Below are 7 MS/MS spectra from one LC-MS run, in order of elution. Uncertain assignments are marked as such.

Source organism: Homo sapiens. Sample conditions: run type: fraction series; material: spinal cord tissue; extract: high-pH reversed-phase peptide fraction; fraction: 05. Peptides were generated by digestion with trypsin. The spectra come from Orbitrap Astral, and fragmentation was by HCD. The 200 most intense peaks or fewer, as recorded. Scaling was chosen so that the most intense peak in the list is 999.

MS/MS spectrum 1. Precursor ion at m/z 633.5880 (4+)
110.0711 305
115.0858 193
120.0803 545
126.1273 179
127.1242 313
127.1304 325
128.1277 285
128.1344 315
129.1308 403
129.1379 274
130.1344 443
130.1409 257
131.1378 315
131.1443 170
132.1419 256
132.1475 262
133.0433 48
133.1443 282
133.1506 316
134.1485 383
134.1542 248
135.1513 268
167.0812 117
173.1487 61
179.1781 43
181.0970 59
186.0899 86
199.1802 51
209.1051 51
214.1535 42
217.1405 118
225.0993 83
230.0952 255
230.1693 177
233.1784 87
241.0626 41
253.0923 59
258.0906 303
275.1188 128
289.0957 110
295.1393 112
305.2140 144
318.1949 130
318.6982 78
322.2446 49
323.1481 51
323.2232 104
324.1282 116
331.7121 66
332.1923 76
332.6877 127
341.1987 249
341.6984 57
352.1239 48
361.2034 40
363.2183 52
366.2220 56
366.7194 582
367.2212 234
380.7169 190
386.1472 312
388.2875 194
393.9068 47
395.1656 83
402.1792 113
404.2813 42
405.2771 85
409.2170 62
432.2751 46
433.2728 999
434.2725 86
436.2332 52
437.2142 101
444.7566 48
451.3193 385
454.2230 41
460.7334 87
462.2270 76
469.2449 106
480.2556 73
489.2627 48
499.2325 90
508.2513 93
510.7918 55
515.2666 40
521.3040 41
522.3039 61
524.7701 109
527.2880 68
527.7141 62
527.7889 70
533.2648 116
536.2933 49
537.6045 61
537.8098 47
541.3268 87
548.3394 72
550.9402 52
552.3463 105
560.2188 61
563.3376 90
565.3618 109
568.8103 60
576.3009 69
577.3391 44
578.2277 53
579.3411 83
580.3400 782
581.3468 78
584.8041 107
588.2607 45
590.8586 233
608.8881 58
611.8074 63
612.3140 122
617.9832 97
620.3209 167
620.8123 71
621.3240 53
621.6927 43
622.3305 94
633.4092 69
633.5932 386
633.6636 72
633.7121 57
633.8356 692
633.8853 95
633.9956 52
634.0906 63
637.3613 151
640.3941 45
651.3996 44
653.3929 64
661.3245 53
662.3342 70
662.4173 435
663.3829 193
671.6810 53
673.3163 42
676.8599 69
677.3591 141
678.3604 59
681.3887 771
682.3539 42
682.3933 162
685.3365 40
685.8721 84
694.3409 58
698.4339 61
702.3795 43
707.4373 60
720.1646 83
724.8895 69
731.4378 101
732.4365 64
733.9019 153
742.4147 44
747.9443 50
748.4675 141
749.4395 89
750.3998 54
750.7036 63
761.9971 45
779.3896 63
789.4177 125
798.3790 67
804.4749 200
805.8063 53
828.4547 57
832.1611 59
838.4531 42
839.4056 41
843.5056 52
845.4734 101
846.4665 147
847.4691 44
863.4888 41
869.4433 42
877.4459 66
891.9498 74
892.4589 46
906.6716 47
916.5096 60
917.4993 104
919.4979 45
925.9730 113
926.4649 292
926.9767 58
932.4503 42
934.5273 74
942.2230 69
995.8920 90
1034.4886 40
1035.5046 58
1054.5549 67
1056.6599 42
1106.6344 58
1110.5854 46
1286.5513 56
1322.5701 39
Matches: no peptide assigned

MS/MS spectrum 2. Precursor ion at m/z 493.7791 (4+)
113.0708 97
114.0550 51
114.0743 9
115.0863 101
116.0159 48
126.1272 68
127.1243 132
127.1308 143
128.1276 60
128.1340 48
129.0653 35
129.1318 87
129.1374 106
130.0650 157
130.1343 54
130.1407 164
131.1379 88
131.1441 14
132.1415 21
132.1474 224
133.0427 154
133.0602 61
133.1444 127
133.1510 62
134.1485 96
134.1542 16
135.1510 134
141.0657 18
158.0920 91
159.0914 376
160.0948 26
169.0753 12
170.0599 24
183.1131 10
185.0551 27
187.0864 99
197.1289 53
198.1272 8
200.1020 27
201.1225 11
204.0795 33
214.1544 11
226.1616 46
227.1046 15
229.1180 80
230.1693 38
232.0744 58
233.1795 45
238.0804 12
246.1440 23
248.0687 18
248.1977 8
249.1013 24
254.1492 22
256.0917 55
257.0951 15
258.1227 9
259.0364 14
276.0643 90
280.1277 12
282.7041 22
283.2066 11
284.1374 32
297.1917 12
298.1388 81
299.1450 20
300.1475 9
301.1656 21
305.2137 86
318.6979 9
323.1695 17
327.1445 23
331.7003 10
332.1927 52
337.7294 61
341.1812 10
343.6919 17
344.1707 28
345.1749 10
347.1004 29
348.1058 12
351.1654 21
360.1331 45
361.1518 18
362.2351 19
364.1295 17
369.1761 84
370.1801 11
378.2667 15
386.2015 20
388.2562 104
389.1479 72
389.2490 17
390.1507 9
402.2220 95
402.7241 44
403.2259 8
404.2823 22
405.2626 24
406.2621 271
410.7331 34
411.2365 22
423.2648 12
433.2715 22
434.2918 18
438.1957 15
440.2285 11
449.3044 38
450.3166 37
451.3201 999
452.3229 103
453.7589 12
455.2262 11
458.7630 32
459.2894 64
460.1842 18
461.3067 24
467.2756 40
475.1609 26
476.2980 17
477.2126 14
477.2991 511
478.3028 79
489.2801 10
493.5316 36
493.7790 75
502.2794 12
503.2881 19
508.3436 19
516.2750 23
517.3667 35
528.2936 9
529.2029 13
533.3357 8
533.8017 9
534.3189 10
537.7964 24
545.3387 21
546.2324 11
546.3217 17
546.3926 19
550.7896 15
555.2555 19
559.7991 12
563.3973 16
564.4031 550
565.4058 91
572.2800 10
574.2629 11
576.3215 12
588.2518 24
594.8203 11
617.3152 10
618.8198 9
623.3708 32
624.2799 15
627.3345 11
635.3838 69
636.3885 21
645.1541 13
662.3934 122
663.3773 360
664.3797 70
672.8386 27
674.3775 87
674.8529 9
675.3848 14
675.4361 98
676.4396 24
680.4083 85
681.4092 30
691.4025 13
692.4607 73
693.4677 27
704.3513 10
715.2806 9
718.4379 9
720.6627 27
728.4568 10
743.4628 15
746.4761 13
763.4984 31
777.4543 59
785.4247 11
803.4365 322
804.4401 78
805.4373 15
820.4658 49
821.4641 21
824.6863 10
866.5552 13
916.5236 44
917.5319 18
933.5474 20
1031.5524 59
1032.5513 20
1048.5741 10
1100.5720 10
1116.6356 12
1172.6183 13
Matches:
1. [TMTpro]-TAWRLDC[Carbamidomethyl]AQLK[TMTpro] via the M+2 peak 60%
2. [TMTpro]-TAWRLDC[Carbamidomethyl]AQ[Deamidated]LK[TMTpro] via the M+1 peak 25%
Peak labels, assuming the first: 451.32 y1 | 564.40 y2 | 477.30 b2 | 159.09 W immonium | 663.38 b3 | 406.26 b1 | 132.15 tag reporter | 130.14 tag reporter | 133.04 C(cam) immonium | 127.13 tag reporter | 135.15 tag reporter | 127.12 tag reporter | 133.14 tag reporter | 129.14 tag reporter | 452.32 y1 13C | 675.44 y3-NH3 | 134.15 tag reporter | 565.41 y2 13C | 276.06 int DC[Carbamidomethyl] | 131.14 tag reporter | 129.13 tag reporter | 305.21 whole tag | 229.12 int LD | 478.30 b2 13C | 692.46 y3 | 389.15 int LDC[Carbamidomethyl] | 664.38 b3 13C | 635.38 a3 | 126.13 tag reporter | 459.29 b2-H2O | 133.15 tag reporter | 128.13 tag reporter | 232.07 int C[Carbamidomethyl]A | 130.13 tag reporter | 128.13 tag reporter | 226.16 y1^2+ | 360.13 int C[Carbamidomethyl]AQ | 449.30 a2 | 204.08 int C[Carbamidomethyl]A-CO | 763.50 y4 | 347.10 int DC[Carbamidomethyl]A | 693.47 y3 13C | 200.10 int AQ | 160.09 W immonium 13C | 475.16 int DC[Carbamidomethyl]AQ | 676.44 y3-NH3 13C | 282.70 y2^2+ | 132.14 tag reporter | 636.39 a3 13C | 546.39 y2-H2O | 460.18 int LDC[Carbamidomethyl]A | 248.07 int DC[Carbamidomethyl]-CO | 434.29 y1-NH3 | 134.15 tag reporter | 378.27 a1 | 131.14 tag reporter | 746.48 y4-NH3 | 576.32 y7^2+ | 348.11 int DC[Carbamidomethyl]A 13C | 453.76 y5-NH3^2+ | 283.21 y2^2+ 13C | 201.12 int LD-CO | 390.15 int LDC[Carbamidomethyl] 13C | 258.12 int AW

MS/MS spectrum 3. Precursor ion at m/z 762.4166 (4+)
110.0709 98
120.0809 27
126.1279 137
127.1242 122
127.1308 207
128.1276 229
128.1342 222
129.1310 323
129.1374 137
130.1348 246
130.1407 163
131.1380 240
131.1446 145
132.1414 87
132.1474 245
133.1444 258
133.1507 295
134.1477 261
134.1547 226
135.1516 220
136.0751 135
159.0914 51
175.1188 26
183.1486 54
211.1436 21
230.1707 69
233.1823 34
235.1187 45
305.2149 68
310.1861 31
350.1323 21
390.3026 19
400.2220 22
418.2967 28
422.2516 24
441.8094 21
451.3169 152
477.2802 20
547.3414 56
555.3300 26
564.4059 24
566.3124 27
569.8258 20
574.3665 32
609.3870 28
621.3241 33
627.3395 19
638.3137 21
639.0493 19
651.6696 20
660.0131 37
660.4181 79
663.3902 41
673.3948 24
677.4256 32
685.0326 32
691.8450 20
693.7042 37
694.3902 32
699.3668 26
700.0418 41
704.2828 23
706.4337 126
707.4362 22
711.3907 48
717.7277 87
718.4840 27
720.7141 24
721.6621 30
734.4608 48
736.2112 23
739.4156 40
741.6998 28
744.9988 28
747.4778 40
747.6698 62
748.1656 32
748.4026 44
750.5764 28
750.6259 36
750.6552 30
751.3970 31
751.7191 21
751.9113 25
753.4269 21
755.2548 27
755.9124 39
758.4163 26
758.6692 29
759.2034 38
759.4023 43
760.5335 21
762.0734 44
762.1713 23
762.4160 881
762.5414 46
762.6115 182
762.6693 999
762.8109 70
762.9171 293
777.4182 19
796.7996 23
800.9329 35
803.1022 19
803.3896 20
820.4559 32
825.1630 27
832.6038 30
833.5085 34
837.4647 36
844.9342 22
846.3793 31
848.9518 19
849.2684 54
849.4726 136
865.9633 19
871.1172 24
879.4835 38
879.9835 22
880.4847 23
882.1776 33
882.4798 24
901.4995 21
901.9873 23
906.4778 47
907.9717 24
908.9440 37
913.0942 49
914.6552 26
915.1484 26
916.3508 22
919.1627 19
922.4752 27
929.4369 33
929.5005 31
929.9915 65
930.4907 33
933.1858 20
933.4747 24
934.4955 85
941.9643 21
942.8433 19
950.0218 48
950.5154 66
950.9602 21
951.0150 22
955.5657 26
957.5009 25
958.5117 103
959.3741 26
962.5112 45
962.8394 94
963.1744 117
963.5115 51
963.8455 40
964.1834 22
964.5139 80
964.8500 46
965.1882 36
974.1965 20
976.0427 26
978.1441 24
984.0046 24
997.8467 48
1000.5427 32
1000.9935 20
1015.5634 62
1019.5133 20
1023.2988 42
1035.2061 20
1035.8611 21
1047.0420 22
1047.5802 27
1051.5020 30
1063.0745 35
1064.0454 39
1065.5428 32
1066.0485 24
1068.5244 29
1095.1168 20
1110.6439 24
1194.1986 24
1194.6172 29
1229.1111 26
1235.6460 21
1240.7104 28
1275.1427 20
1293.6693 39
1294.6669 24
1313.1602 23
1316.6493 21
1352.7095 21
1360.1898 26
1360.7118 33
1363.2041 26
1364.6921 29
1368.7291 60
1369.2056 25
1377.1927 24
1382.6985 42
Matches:
1. [TMTpro]-LEIC[Carbamidomethyl]NLTPDTLTSDTYK[TMTpro]K[TMTpro] with a sodium ion in place of a proton (+21.982 Da); the site is not settled 90%
Peak labels: 762.67 p^4+ 13C | 762.42 p^4+ | 129.13 tag reporter | 133.15 tag reporter | 762.92 p^4+ 13C2 | 134.15 tag reporter | 133.14 tag reporter | 130.13 tag reporter | 132.15 tag reporter | 131.14 tag reporter | 128.13 tag reporter | 134.15 tag reporter | 128.13 tag reporter | 135.15 tag reporter | 127.13 tag reporter | 130.14 tag reporter | 451.32 y1 | 131.14 tag reporter | 129.14 tag reporter | 126.13 tag reporter | 136.08 Y immonium | 127.12 tag reporter | 132.14 tag reporter | 934.50 b5 | 660.42 b3 | 305.21 whole tag | 950.52 y11^2+ 13C | 547.34 b2 | 950.02 y11^2+ | 1382.70 b9 | 574.37 y4^2+ | 820.46 b4 | 1000.54 y12^2+ | 1364.69 b9-H2O | 418.30 b1 | 1047.58 b6 | 951.02 y11^2+ 13C2 | 901.50 y10^2+ | 390.30 a1

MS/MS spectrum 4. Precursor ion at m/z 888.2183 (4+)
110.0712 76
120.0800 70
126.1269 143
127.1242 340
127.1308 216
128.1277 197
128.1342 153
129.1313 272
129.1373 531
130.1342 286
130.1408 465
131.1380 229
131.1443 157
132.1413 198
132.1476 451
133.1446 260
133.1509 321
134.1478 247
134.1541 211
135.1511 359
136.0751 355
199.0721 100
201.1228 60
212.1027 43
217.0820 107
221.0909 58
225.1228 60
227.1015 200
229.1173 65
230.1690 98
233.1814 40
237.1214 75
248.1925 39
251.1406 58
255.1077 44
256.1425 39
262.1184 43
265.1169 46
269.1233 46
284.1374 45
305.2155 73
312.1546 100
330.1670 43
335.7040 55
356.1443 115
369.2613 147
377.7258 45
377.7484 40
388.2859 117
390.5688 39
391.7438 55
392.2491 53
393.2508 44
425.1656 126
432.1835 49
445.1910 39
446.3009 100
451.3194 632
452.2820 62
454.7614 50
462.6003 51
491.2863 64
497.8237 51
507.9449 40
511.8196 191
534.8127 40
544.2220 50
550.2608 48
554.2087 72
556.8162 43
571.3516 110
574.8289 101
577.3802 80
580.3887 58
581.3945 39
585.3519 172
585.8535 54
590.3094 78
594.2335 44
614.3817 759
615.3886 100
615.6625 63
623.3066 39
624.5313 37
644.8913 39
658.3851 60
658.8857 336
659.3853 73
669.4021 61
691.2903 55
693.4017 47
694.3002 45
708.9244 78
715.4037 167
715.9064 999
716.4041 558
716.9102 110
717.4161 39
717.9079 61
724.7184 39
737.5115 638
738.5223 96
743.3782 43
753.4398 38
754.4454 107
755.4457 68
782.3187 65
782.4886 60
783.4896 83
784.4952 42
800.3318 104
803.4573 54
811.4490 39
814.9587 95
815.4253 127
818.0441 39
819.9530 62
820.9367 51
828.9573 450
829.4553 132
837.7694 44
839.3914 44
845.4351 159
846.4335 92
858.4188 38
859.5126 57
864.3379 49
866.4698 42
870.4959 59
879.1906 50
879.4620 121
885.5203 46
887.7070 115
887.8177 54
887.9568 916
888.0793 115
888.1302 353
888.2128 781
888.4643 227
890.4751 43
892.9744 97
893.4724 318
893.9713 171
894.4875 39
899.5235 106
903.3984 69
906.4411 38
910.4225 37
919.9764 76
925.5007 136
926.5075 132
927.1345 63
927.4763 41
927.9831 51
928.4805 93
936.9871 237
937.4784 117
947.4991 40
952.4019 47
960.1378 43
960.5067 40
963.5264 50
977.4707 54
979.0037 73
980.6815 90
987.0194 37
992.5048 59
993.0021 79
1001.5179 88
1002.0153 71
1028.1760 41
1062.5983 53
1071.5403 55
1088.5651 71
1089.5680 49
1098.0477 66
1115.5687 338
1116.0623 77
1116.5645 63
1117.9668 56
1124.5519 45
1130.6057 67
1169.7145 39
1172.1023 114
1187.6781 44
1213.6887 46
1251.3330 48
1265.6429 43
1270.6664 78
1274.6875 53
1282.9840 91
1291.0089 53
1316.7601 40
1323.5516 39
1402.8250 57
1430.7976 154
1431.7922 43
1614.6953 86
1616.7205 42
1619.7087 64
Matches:
1. [TMTpro]-K[TMTpro]PGMFFNPEESELDLTYGN[Deamidated]RYK[TMTpro] via the M+1 peak 90%
Peak labels: 715.91 b7^2+ | 614.38 y2 | 737.51 b1 | 451.32 y1 | 716.40 b7^2+ 13C | 129.14 tag reporter | 130.14 tag reporter | 132.15 tag reporter | 828.96 b9^2+ | 135.15 tag reporter | 136.08 Y immonium | 127.12 tag reporter | 1115.57 b14^2+ | 658.89 b6^2+ | 133.15 tag reporter | 893.47 b10^2+ | 130.13 tag reporter | 129.13 tag reporter | 133.14 tag reporter | 134.15 tag reporter | 936.99 b11^2+ | 131.14 tag reporter | 127.13 tag reporter | 134.15 tag reporter | 227.10 int PE | 132.14 tag reporter | 128.13 tag reporter | 511.82 b4^2+ | 585.35 b5^2+ | 893.97 b10^2+ 13C | 131.14 tag reporter | 1430.80 b7 | 128.13 tag reporter | 369.26 b1^2+ | 126.13 tag reporter | 925.50 y5-NH3 | 926.51 y5-NH3 13C | 829.46 b9^2+ 13C | 356.14 int PEE | 1172.10 b15^2+ | 716.91 b7^2+ 13C2 | 217.08 int ES | 615.39 y2 13C | 312.15 int SEL-H2O | 199.07 int ES-H2O | 446.30 b3^2+ | 928.48 b11-NH3^2+ | 1001.52 b12^2+ | 993.00 b12-NH3^2+ | 1116.06 b14^2+ 13C | 237.12 int TY-CO | 659.39 b6^2+ 13C | 305.22 whole tag | 1002.02 b12^2+ 13C | 1088.57 y6-NH3 | 120.08 F immonium | 229.12 int LD | 1116.56 b14^2+ 13C2 | 819.95 b9-H2O^2+ | 201.12 int LD-CO | 992.50 b12-H2O^2+ | 221.09 int YG | 585.85 b5^2+ 13C | 927.98 b11-H2O^2+ | 1089.57 y6-NH3 13C | 265.12 int TY | 885.52 y4 | 694.30 int PGMFFN | 330.17 int SEL | 1431.79 b7 13C | 212.10 int NP | 262.12 int FN | 1316.76 b6 | 445.19 int SELD | 717.42 b7^2+ 13C3 | 1169.71 b5

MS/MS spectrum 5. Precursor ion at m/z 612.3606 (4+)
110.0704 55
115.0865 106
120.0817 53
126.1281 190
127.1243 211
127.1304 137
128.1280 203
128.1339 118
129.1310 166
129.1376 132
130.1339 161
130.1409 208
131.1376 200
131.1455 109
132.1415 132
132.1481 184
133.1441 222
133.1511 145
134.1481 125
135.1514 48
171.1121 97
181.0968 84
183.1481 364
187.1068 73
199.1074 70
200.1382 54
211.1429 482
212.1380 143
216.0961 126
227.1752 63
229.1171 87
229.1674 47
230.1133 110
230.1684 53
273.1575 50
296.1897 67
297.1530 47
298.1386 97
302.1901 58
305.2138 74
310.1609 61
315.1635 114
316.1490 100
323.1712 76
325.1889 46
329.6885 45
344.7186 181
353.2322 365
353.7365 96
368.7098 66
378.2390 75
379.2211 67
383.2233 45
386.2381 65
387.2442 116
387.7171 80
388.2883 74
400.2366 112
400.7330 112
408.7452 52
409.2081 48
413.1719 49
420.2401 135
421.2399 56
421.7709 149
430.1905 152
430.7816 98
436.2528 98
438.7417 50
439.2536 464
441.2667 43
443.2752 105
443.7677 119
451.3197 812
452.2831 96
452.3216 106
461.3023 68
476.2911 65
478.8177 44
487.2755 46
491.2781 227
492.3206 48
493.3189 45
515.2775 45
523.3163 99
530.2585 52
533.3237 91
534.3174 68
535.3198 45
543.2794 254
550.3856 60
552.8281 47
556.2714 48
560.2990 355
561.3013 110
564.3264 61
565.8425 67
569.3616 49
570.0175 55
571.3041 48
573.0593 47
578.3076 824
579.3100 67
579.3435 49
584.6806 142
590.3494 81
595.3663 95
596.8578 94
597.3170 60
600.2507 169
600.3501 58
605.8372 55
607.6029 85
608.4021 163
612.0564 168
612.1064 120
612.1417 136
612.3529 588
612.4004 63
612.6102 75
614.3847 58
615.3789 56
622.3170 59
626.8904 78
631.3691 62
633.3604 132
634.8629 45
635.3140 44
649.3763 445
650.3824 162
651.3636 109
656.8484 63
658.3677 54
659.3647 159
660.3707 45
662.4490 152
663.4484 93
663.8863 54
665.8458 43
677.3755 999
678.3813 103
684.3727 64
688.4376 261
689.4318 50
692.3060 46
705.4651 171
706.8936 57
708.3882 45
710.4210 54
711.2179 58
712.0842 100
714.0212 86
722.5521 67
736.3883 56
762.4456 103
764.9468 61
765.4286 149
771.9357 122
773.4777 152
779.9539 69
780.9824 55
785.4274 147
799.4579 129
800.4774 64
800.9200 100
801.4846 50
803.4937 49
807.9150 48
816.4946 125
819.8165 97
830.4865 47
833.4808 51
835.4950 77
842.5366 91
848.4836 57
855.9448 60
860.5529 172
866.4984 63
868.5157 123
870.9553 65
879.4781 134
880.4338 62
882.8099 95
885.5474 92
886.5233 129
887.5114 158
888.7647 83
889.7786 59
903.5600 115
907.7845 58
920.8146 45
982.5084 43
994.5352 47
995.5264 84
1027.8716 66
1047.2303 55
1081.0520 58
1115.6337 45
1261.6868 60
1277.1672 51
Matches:
1. [TMTpro]-DASVPLIDVTN[Deamidated]LPTPRK[TMTpro] via the M+1 peak 60%
2. something else 40%
Peak labels: 677.38 b4 | 578.31 b3 | 451.32 y1 | 612.35 p^4+ 13C | 439.25 int PLID | 649.38 a4 | 560.30 b3-H2O | 491.28 b2 | 133.14 tag reporter | 127.12 tag reporter | 130.14 tag reporter | 128.13 tag reporter | 131.14 tag reporter | 126.13 tag reporter | 132.15 tag reporter | 129.13 tag reporter | 650.38 a4 13C | 130.13 tag reporter | 659.36 b4-H2O | 887.51 b6 | 133.15 tag reporter | 127.13 tag reporter | 420.24 b1 | 132.14 tag reporter | 129.14 tag reporter | 134.15 tag reporter | 612.11 p^4+ | 128.13 tag reporter | 561.30 b3-H2O 13C | 131.15 tag reporter | 452.32 y1 13C | 443.28 y5-NH3^2+ | 678.38 b4 13C | 316.15 int DVT | 298.14 int DVT-H2O | 885.55 y5-NH3 | 607.60 p-H2O^4+ | 590.35 y13^3+ | 305.21 whole tag | 779.95 y11^2+ | 579.31 b3 13C | 565.84 y7^2+ | 421.24 b1 13C | 135.15 tag reporter | 1115.63 b8 | 660.37 b4-H2O 13C | 441.27 int LIDV

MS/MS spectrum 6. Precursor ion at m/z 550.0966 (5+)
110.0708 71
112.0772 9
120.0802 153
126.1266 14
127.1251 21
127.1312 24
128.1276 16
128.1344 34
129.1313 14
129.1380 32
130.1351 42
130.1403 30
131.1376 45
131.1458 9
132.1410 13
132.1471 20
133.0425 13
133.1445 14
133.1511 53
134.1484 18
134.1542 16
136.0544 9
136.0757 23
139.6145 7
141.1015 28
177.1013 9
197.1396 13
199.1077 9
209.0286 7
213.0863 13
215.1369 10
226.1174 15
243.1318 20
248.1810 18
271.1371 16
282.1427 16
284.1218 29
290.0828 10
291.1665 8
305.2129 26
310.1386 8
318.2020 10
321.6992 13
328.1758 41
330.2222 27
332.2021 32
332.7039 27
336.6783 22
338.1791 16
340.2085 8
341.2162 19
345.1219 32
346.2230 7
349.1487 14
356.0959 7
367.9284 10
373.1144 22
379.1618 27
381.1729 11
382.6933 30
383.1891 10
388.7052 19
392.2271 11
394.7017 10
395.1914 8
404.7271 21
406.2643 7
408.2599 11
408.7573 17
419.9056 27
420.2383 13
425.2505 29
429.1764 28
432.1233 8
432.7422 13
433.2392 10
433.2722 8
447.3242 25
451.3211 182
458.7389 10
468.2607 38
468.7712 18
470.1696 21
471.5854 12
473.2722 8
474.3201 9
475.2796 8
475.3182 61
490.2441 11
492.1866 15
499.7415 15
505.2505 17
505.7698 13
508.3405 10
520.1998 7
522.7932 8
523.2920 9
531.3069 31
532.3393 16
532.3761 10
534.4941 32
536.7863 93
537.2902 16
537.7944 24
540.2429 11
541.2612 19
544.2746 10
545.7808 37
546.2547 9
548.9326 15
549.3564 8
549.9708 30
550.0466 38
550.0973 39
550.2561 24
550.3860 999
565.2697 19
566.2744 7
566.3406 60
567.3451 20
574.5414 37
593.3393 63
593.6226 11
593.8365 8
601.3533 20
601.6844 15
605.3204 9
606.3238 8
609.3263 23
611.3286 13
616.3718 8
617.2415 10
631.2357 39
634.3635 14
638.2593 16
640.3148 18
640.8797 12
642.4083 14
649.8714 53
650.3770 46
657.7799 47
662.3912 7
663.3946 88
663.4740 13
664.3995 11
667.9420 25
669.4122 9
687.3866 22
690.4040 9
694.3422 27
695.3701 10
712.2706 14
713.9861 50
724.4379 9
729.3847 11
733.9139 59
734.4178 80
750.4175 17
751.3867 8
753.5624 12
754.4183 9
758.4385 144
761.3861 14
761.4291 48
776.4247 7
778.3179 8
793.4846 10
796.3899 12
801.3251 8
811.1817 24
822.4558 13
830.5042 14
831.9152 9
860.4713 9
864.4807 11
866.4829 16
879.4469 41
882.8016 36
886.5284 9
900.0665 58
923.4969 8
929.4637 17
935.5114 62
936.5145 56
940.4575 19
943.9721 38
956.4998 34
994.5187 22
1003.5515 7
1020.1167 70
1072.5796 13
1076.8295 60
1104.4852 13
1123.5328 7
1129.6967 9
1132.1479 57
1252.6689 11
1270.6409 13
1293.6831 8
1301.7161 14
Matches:
1. [TMTpro]-DSPFIAHILPAPPDC[Carbamidomethyl]FPDK[TMTpro] via the M+1 peak 90%
Peak labels: 451.32 y1 | 120.08 F immonium | 536.79 b7^2+ | 663.39 y3 | 734.42 b11^2+ 13C | 110.07 H immonium | 593.34 b8^2+ | 935.51 b6 | 566.34 y2 | 733.91 b11^2+ | 936.51 b6 13C | 649.87 b9^2+ | 133.15 tag reporter | 650.38 b9^2+ 13C | 131.14 tag reporter | 130.14 tag reporter | 128.13 tag reporter | 332.20 y3^2+ | 129.14 tag reporter | 130.14 tag reporter | 332.70 y3^2+ 13C | 305.21 whole tag | 127.13 tag reporter | 373.11 int PDC[Carbamidomethyl] | 127.13 tag reporter | 470.17 int PPDC[Carbamidomethyl] | 567.35 y2 13C | 132.15 tag reporter | 640.31 y8^2+ | 134.15 tag reporter | 638.26 int PAPPDC[Carbamidomethyl] | 128.13 tag reporter | 537.29 b7^2+ 13C | 134.15 tag reporter | 133.14 tag reporter | 126.13 tag reporter | 129.13 tag reporter | 132.14 tag reporter | 1072.58 b7 | 133.04 C(cam) immonium | 664.40 y3 13C | 381.17 int APPD | 864.48 b5 | 131.15 tag reporter | 310.14 int PPD | 751.39 b4 | 593.84 b8^2+ 13C

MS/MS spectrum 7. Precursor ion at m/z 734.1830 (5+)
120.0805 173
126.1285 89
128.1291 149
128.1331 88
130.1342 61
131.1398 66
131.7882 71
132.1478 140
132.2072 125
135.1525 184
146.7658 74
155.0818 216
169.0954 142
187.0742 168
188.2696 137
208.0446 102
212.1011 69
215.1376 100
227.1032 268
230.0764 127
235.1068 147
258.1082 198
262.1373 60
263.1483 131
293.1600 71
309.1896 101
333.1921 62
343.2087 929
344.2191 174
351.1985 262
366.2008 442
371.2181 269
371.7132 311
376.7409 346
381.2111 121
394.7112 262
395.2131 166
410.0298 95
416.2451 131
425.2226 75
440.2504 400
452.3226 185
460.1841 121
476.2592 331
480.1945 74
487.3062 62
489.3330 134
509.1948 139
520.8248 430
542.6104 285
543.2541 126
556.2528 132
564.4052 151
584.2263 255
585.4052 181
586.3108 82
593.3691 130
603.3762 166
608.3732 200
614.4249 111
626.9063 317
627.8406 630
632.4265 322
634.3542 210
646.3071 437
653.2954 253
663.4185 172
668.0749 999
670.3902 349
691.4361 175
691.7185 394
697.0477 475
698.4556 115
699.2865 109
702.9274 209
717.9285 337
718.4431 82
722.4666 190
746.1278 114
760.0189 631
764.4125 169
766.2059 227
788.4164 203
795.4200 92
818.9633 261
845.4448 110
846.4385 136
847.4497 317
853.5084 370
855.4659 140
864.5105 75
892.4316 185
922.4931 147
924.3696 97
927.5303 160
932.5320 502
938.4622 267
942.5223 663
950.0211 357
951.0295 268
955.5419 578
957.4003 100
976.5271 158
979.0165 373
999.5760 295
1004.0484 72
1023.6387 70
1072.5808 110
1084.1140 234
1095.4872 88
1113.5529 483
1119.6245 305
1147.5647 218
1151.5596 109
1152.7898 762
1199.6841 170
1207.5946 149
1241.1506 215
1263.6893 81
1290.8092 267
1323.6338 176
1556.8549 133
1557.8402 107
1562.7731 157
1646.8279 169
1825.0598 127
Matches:
1. [TMTpro]-GTGGGPGGPEGGDAEGPITALTFLYLPRPPADPAR via the M+1 peak 60%
2. something else 40%
Peak labels: 343.21 y3 | 440.25 y8^2+ | 950.02 y17^2+ | 1241.15 y23^2+ | 634.35 b5 | 788.42 b7 | 135.15 tag reporter | 120.08 F immonium | 976.53 y9 | 128.13 tag reporter | 132.15 tag reporter | 855.47 y15-NH3^2+ | 1072.58 y10-NH3 | 845.44 b8 | 126.13 tag reporter | 128.13 tag reporter | 131.14 tag reporter | 130.13 tag reporter